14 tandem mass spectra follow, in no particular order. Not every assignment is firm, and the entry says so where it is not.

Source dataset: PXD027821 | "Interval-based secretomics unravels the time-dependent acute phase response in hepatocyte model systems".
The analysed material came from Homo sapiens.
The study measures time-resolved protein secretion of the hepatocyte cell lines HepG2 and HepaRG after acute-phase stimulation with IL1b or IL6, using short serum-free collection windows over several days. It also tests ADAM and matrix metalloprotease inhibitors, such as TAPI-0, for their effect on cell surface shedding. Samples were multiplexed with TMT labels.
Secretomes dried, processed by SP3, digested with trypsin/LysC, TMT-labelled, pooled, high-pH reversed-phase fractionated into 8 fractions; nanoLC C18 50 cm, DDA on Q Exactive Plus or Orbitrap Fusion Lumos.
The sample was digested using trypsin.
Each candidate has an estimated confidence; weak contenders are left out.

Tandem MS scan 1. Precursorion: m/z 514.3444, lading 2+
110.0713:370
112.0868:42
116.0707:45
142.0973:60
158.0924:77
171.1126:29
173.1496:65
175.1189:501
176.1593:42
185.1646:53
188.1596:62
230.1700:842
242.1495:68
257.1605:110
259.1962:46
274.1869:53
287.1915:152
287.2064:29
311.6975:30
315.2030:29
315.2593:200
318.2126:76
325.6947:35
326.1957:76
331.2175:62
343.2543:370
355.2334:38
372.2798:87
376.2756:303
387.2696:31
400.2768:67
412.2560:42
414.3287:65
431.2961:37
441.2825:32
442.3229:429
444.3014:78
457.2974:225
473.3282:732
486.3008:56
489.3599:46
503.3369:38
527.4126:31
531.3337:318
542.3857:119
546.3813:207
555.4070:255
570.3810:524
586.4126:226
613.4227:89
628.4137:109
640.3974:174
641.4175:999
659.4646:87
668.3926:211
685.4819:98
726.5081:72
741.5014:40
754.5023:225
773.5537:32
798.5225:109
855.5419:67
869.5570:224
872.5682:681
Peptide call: [+229.1629]-GIGLAIVR
Confidence: 0.99
Molecular formula: C44[13C]4H87N12[15N]O11
Protein: Carbonyl reductase [NADPH] 1 (CBR1, P16152)
Annotated peaks: y1 175.12 | y2 274.19 | y3 387.27 | y6 628.41 | y7 741.50 | b1 287.19 | b2 400.28 | b3 457.30 | b4 570.38 | b5 641.42 | b6 754.50 | y1-NH3 158.09 | y2-NH3 257.16 | y4-NH3 441.28 | a1 259.20 | a2 372.28 | a4 542.39 | a5 613.42 | a6 726.51 | GLA internal 242.15 | IGLA internal 355.23 | imm. R-NH3 112.09 | tag ion 230.17

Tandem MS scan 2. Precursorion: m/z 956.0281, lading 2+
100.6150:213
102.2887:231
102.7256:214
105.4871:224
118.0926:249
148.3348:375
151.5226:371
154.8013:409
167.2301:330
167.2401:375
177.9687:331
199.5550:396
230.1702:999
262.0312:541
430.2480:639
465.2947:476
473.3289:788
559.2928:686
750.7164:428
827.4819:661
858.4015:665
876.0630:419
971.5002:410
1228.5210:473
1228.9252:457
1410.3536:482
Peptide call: [+229.1629]-AEEPSDLIGPEAPK[+229.1629]
Confidence: 0.90
Molecular formula: C79[13C]8H141N17[15N]2O28
Protein: NF-kappa-B-activating protein (NKAP, Q8N5F7)
Annotated peaks: y2 473.33 | y6 827.48 | b2 430.25 | b3 559.29 | b6 858.40 | b7 971.50 | tag ion 230.17

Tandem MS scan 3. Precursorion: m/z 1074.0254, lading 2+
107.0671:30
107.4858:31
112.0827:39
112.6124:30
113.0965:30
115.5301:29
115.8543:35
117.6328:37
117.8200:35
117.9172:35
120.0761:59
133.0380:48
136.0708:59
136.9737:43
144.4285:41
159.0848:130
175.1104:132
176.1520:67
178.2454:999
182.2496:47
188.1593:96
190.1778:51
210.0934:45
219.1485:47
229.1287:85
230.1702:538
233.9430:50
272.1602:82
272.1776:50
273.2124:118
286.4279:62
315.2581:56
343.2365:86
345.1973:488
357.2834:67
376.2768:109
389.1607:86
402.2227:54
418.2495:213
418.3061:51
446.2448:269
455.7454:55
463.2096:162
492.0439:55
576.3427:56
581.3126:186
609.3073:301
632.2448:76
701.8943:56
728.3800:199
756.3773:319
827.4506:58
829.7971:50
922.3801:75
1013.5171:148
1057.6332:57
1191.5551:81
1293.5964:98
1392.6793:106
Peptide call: [+229.1629]-DTYFVTGIVSWGEGC[+57.0215]AR
Confidence: 0.99
Molecular formula: C93[13C]4H144N23[15N]O29S
Protein: Coagulation factor X (F10, P00742)
Annotated peaks: y4 463.21 | y8 922.38 | y11 1191.56 | b1 345.20 | b2 446.24 | b3 609.31 | b4 756.38 | b7 1013.52 | y2-NH3 229.13 | y3-NH3 389.16 | y6-NH3 632.24 | a2 418.25 | a3 581.31 | a4 728.38 | TGI internal 272.16 | tag ion 230.17

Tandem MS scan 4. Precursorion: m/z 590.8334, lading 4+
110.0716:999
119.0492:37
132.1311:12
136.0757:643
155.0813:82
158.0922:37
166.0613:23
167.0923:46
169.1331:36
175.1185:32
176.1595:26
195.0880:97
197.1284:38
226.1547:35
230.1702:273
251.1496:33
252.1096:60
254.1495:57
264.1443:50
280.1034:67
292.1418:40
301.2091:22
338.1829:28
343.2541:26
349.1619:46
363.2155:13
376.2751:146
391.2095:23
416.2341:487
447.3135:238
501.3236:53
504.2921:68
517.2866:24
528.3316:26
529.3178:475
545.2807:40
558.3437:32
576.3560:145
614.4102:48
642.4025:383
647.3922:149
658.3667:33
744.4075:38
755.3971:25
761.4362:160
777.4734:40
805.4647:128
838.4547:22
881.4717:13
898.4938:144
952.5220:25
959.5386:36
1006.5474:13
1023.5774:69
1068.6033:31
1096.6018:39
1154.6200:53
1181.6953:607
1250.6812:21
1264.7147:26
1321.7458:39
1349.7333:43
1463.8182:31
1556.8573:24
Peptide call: [+229.1629]-ADIIYPGHGPVIHNAEAK[+229.1629]
Confidence: 0.99
Molecular formula: C102[13C]8H172N26[15N]2O29
Protein: Endoribonuclease LACTB2 (LACTB2, Q53H82)
Annotated peaks: y1 376.28 | y2 447.31 | y3 576.36 | y4 647.39 | y5 761.44 | y6 898.49 | y10 1264.71 | b1 301.21 | b2 416.23 | b3 529.32 | b4 642.40 | b5 805.46 | b7 959.54 | b8 1096.60 | b10 1250.68 | b11 1349.73 | y3-H2O 558.34 | y5-NH3 744.41 | y6-NH3 881.47 | a3 501.32 | a4 614.41 | a5 777.47 | a8 1068.60 | a11 1321.75 | PG internal 155.08 | GH-CO internal 167.09 | PV-CO internal 169.13 | GH internal 195.09 | PV internal 197.13 | IH internal 251.15 | HN internal 252.11 | GPV internal 254.15 | PGH internal 292.14 | PGHG internal 349.16 | HGPV internal 391.21 | PGHGPV internal 545.28 | imm. H 110.07 | imm. Y 136.08 | tag ion 230.17

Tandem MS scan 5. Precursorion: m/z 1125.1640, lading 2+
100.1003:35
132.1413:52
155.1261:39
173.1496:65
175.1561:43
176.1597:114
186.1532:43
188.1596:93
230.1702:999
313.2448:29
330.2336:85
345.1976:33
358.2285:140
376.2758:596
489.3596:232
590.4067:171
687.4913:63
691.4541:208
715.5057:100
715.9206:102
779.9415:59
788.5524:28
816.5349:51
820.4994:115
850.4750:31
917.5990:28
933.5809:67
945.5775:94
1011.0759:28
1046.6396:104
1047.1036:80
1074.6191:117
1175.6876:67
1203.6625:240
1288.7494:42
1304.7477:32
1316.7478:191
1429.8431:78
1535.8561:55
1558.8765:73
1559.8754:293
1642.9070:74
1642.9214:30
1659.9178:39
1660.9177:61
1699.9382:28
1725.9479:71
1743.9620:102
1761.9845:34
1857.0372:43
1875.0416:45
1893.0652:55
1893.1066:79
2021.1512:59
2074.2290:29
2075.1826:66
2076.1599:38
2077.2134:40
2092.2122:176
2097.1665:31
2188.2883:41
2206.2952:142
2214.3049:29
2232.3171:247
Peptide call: [+229.1629]-QK[+229.1629]TEEELLETTLK[+229.1629]
Confidence: 0.99
Molecular formula: C91[13C]12H176N19[15N]3O32
Protein: Liver carboxylesterase 1 (CES1, P23141)
Annotated peaks: y1 376.28 | y2 489.36 | y3 590.41 | y4 691.45 | y5 820.50 | y6 933.58 | y9 1304.75 | b1 358.23 | b3 816.53 | b4 945.58 | b5 1074.62 | b6 1203.66 | b7 1316.75 | b9 1558.88 | b9++ 779.94 | b10 1659.92 | b10-NH3 1642.91 | b12-NH3 1857.04 | a1 330.23 | a2 687.49 | a7 1288.75 | tag ion 230.17 | b10 isotope 1660.92

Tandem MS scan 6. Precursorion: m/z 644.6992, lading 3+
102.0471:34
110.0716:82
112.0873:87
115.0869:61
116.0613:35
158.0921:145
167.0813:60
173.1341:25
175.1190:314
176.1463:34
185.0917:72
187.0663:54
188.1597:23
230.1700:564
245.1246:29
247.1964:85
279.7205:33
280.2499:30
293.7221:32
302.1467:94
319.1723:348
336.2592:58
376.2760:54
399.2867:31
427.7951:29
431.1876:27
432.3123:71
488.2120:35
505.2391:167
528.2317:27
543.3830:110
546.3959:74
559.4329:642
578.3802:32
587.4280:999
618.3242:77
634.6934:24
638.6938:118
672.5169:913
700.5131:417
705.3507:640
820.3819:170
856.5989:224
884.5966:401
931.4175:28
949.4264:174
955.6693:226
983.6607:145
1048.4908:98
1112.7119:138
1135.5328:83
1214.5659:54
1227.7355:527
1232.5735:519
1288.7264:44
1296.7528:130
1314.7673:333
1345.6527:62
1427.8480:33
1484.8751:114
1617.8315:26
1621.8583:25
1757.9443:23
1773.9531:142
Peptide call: [+229.1629]-K[+229.1629]IPSVEDSLGEGSR
Confidence: 0.99
Molecular formula: C77[13C]8H144N20[15N]2O28
Protein: 182 kDa tankyrase-1-binding protein (TNKS1BP1, Q9C0C2)
Annotated peaks: y1 175.12 | y3 319.17 | y5 505.24 | y6 618.32 | y7 705.35 | y8 820.38 | y9 949.43 | y10 1048.49 | y11 1135.53 | y12 1232.57 | y13 1345.65 | b1 587.43 | b2 700.51 | b3++ 399.29 | b4 884.60 | b5 983.66 | b6 1112.71 | b7 1227.74 | b8 1314.77 | b9 1427.85 | b10 1484.88 | y1-NH3 158.09 | y2-NH3 245.12 | y3-NH3 302.15 | y4-NH3 431.19 | y5-NH3 488.21 | y9-H2O 931.42 | y12-H2O 1214.57 | b8-H2O 1296.75 | a1 559.43 | a2 672.52 | a4 856.60 | a5 955.67 | p-H2O+++ 638.69 | PS-H2O internal 167.08 | PS internal 185.09 | PSVED internal 528.23 | imm. R-NH3 112.09 | tag ion 230.17

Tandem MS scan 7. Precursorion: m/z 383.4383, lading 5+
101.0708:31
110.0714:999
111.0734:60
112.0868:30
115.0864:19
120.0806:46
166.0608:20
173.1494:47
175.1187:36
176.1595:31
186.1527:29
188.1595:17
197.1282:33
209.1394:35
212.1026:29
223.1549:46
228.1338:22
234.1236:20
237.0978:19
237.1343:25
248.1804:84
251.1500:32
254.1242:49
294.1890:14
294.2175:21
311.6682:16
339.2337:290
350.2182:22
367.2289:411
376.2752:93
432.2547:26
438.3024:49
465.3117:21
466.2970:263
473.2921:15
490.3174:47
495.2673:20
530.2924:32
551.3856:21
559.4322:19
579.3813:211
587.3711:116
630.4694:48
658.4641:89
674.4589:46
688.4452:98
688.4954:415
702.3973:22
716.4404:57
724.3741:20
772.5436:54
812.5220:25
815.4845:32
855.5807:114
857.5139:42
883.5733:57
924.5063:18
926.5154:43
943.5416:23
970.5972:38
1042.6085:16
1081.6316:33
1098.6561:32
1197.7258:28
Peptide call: [+229.1629]-HVLHVQLNRPNK[+229.1629]
Confidence: 0.99
Molecular formula: C80[13C]8H147N25[15N]2O20
Protein: Delta(3,5)-Delta(2,4)-dienoyl-CoA isomerase, mitochondrial (ECH1, Q13011)
Annotated peaks: y1 376.28 | y2 490.32 | y3 587.37 | y3++ 294.19 | y5 857.51 | y6 970.60 | y7 1098.66 | y8 1197.73 | b1 367.23 | b2 466.30 | b3 579.38 | b4 716.44 | y2-NH3 473.29 | y7-NH3 1081.63 | a1 339.23 | a2 438.30 | a3 551.39 | a4 688.45 | HV-CO internal 209.14 | PN internal 212.10 | LH-CO internal 223.15 | VQ internal 228.13 | HV internal 237.13 | LH internal 251.15 | VLH internal 350.22 | imm. Q 101.07 | imm. H 110.07 | imm. R-NH3 112.09 | imm. H isotope 111.07

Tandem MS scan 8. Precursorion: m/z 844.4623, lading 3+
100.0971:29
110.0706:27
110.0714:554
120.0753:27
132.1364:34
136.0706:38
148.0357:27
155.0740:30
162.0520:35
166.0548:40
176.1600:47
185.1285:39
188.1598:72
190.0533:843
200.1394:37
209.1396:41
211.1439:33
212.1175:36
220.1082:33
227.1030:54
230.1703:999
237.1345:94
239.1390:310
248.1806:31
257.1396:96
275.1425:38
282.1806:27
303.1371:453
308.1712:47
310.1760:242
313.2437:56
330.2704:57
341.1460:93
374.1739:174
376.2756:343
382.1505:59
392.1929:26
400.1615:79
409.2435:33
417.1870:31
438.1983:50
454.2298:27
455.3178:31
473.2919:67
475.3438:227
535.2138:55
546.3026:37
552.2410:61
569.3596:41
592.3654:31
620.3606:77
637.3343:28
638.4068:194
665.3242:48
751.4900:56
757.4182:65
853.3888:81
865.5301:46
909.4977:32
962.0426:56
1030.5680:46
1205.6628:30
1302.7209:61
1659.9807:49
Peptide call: [+42.0106]-M[+15.9949]LAVHFDK[+229.1629]PGGPENLYVK[+229.1629]
Confidence: 0.99
Molecular formula: C111[13C]8H185N25[15N]2O31S
Protein: Quinone oxidoreductase PIG3 (TP53I3, Q53FA7)
Annotated peaks: y1 376.28 | y2 475.34 | y3 638.41 | y4 751.49 | y5 865.53 | y9 1205.66 | y10 1302.72 | y11 1659.98 | b1 190.05 | b2 303.14 | b3 374.17 | b2-CH4SO 239.14 | b3-CH4SO 310.18 | b4-CH4SO 409.24 | b5-CH4SO 546.30 | a2 275.14 | LA internal 185.13 | VH-CO internal 209.14 | PE internal 227.10 | VH internal 237.13 | AVH internal 308.17 | PEN internal 341.15 | HFD internal 400.16 | PGGPE internal 438.20 | PENL internal 454.23 | K[+229.1629]P internal 455.32 | DK[+229.1629] internal 473.29 | PGGPEN internal 552.24 | K[+229.1629]PGG internal 569.36 | FDK[+229.1629] internal 620.36 | HFDK[+229.1629] internal 757.42 | imm. H 110.07 | tag ion 230.17

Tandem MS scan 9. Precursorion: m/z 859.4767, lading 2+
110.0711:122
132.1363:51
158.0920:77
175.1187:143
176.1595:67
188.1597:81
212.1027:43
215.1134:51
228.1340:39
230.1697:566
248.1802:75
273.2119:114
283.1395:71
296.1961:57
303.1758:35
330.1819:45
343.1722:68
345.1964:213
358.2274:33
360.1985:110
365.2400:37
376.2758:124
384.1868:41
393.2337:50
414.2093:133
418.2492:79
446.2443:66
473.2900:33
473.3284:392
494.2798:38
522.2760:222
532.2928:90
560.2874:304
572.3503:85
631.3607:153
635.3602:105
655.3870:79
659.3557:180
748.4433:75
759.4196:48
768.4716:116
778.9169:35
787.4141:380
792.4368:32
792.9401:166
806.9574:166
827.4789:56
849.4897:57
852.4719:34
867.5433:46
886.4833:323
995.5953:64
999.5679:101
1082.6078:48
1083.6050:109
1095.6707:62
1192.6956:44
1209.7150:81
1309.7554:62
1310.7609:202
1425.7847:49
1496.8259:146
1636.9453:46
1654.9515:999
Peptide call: [+229.1629]-DTNVQVLM[+15.9949]VLGAGR
Confidence: 0.99
Molecular formula: C70[13C]4H129N20[15N]O23S
Protein: Protein arginine N-methyltransferase 5 (PRMT5, O14744)
Annotated peaks: y1 175.12 | y3 303.18 | y4 360.20 | y6 572.35 | b1 345.20 | b2 446.24 | b3 560.29 | b4 659.36 | b5 787.41 | b6 886.48 | b7 999.57 | y1-NH3 158.09 | y2-NH3 215.11 | y4-NH3 343.17 | y7-CH4SO 655.39 | y8-CH4SO 768.47 | y9-CH4SO 867.54 | y10-CH4SO 995.60 | y13-CH4SO 1309.76 | b8-CH4SO 1082.61 | a2 418.25 | a3 532.29 | a4 631.36 | a5 759.42 | p-CH4SO++ 827.48 | tag ion 230.17

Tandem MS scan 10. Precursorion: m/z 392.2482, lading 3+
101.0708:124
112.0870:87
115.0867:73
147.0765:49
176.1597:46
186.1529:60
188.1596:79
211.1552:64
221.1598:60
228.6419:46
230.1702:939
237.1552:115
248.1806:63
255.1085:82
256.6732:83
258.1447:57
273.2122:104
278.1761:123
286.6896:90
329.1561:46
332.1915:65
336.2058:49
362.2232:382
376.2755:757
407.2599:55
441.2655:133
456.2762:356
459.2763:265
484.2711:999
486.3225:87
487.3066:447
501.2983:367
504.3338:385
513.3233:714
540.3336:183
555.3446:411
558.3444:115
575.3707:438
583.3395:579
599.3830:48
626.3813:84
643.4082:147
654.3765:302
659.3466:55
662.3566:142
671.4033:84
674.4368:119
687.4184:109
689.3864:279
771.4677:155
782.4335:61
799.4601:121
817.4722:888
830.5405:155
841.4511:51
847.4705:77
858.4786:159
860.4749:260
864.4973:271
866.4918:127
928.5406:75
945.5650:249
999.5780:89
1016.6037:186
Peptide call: [+229.1629]-RTPSAGK[+229.1629]
Confidence: 0.60
Annotated peaks: y1 376.28 | y3 504.33 | b4 671.40 | b4++ 336.21 | b6 799.46 | y3-H2O 486.32 | y3-NH3 487.31 | b4-NH3 654.38 | b6-NH3 782.43 | a4 643.41 | a6 771.47 | imm. R-NH3 112.09 | tag ion 230.17

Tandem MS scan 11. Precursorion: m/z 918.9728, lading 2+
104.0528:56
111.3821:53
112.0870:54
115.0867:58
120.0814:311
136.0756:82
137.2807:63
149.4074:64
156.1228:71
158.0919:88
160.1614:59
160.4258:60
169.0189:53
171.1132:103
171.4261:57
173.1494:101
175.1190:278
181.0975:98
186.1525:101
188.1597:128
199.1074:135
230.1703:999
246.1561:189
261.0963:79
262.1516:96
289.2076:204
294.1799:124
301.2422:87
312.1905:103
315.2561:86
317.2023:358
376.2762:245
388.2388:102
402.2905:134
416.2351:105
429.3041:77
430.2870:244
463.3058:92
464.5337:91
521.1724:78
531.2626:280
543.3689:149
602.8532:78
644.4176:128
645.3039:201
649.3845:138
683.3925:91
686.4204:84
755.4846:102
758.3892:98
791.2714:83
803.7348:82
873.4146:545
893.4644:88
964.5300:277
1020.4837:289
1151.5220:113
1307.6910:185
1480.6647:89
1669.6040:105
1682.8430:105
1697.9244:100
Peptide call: [+229.1629]-GEDNIDFMPTILSR
Confidence: 0.99
Molecular formula: C77[13C]4H130N19[15N]O26S
Protein: DNA replication licensing factor MCM5 (MCM5, P33992)
Annotated peaks: y1 175.12 | y2 262.15 | y6 686.42 | y8 964.53 | b2 416.24 | b3 531.26 | b4 645.30 | b5 758.39 | b6 873.41 | b7 1020.48 | b8 1151.52 | y1-NH3 158.09 | a2 388.24 | PTI-H2O internal 294.18 | PTI internal 312.19 | imm. M 104.05 | imm. R-NH3 112.09 | imm. F 120.08 | tag ion 230.17

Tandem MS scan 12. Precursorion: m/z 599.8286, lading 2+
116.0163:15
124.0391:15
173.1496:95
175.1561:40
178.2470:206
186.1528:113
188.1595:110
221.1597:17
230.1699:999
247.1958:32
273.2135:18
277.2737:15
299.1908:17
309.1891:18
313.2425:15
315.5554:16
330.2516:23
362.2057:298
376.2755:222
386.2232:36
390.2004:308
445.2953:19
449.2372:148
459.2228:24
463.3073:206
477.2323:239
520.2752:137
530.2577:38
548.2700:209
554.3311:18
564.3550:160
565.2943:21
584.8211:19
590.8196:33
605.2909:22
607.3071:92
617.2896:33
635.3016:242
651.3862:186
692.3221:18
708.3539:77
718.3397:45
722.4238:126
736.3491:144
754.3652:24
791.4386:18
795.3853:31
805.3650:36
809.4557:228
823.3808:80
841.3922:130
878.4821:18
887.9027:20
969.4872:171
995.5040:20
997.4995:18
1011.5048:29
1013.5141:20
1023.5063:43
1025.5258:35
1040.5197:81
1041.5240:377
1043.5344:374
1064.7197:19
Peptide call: [+229.1629]-C[+57.0215]SASTSK[+229.1629]
Confidence: 0.99
Molecular formula: C43[13C]8H89N11[15N]2O17S
Protein: Complement component C6 (C6, P13671)
Annotated peaks: y1 376.28 | y2 463.31 | y3 564.36 | y4 651.39 | y5 722.42 | y6 809.46 | b1 390.20 | b2 477.23 | b3 548.27 | b4 635.30 | b5 736.35 | b6 823.38 | y2-H2O 445.30 | y6-H2O 791.44 | b2-H2O 459.22 | b3-H2O 530.26 | b4-H2O 617.29 | b5-H2O 718.34 | b6-H2O 805.37 | a1 362.21 | a2 449.24 | a3 520.28 | a4 607.31 | a5 708.35 | a6 795.39 | p-H2O++ 590.82 | tag ion 230.17

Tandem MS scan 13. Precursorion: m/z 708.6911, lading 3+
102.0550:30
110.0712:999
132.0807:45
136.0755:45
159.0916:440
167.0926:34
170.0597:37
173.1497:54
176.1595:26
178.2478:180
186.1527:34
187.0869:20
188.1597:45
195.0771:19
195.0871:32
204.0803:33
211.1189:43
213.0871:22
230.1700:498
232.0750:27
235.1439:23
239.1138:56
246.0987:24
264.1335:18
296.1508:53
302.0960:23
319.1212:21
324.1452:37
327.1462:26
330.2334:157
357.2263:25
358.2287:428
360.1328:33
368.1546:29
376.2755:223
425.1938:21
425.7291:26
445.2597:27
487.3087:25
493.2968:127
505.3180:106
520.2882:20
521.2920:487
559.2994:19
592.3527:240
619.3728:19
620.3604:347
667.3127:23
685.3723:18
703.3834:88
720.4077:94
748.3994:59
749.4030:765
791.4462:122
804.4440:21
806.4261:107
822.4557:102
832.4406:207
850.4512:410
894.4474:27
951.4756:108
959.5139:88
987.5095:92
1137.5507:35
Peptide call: [+229.1629]-QYVETHWC[+57.0215]AQSEK[+229.1629]
Confidence: 0.99
Molecular formula: C88[13C]8H144N22[15N]2O28S
Protein: Importin-9 (IPO9, Q96P70)
Annotated peaks: y1 376.28 | y2 505.32 | y3 592.35 | y4 720.41 | y5 791.45 | y6 951.48 | y7 1137.55 | b1 358.23 | b2 521.29 | b3 620.36 | b4 749.40 | b5 850.45 | b6 987.51 | b8++ 667.31 | y2-H2O 487.31 | y4-NH3 703.38 | b5-H2O 832.44 | a1 330.23 | a2 493.30 | a5 822.46 | a6 959.51 | C[+57.0215]A-CO internal 204.08 | TH-CO internal 211.12 | C[+57.0215]A internal 232.08 | TH internal 239.11 | HW-CO internal 296.15 | HW internal 324.15 | C[+57.0215]AQ internal 360.13 | ETH internal 368.15 | THW internal 425.19 | imm. E 102.06 | imm. H 110.07 | imm. Y 136.08 | imm. W 159.09 | tag ion 230.17

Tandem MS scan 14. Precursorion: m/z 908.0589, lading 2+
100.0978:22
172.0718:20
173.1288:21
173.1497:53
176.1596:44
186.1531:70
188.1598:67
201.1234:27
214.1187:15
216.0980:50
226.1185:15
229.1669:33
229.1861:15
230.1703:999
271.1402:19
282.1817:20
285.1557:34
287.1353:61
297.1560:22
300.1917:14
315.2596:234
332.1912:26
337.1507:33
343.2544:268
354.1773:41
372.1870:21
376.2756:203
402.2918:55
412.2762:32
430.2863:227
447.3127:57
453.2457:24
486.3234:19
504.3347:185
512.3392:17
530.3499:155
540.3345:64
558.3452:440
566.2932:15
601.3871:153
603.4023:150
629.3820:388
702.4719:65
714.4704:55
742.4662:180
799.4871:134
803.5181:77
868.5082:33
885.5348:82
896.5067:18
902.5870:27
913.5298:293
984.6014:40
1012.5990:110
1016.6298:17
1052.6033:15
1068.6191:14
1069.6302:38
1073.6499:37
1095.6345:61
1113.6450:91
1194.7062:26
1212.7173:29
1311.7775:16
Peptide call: [+229.1629]-LSQALGNVTVVQK[+229.1629]
Confidence: 0.99
Molecular formula: C75[13C]8H145N19[15N]2O23
Protein: ATP-dependent (S)-NAD(P)H-hydrate dehydratase (NAXD, Q8IW45)
Annotated peaks: y1 376.28 | y2 504.33 | y3 603.40 | y4 702.47 | y5 803.52 | y6 902.59 | y7 1016.63 | y8 1073.65 | b1 343.25 | b2 430.29 | b3 558.35 | b4 629.38 | b5 742.47 | b6 799.49 | b7 913.53 | b8 1012.60 | b9 1113.65 | b10 1212.72 | b11 1311.78 | y2-H2O 486.32 | b2-H2O 412.28 | b3-H2O 540.33 | b7-NH3 896.51 | b9-H2O 1095.63 | b10-H2O 1194.71 | a1 315.26 | a2 402.29 | a3 530.35 | a4 601.39 | a5 714.47 | a7 885.53 | a8 984.60 | GN internal 172.07 | VT-CO internal 173.13 | VT internal 201.12 | NV internal 214.12 | SQ internal 216.10 | GNV internal 271.14 | VTV-H2O internal 282.18 | LGN internal 285.16 | SQA internal 287.14 | VTV internal 300.19 | GNVT internal 372.19 | tag ion 230.17